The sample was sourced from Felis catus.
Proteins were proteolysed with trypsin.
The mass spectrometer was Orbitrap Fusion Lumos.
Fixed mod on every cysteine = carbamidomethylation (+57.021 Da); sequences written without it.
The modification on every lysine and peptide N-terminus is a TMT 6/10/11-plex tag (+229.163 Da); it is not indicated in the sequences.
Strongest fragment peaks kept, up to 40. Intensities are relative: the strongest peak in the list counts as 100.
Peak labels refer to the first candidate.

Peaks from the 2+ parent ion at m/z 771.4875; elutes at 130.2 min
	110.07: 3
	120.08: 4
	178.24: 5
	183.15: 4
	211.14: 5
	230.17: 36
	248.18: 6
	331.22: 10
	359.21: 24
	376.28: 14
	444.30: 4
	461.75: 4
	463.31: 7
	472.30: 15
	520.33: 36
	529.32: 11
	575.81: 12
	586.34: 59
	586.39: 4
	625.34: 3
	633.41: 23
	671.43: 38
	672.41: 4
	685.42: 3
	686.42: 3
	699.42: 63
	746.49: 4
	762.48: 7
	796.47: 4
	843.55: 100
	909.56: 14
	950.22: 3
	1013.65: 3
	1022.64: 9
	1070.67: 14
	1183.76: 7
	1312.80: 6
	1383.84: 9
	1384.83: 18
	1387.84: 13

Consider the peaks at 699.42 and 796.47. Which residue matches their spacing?
The spacing of 97.05 matches proline (P), whose residue mass is 97.05.

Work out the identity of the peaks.
376.28 is y1, 463.31 is y2, 520.33 is y3, 633.41 is y4, 746.49 is y5, 843.55 is y6, 1013.65 is y8, 1070.67 is y9, 1183.76 is y10, 359.21 is b1, 472.30 is b2, 529.32 is b3, 586.34 is b4, 699.42 is b5, 796.47 is b6, 909.56 is b7, 1022.64 is b8, 331.22 is a1, 444.30 is a2, 671.43 is a5, 762.48 is p-H2O++, 183.15 is IP-CO internal, 211.14 is IP internal, 230.17 is tag ion

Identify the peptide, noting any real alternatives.
ELGGIPIIGSK 0.99

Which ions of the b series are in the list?
b1, b2, b3, b4, b5, b6, b7 and b8.

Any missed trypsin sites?
No, none.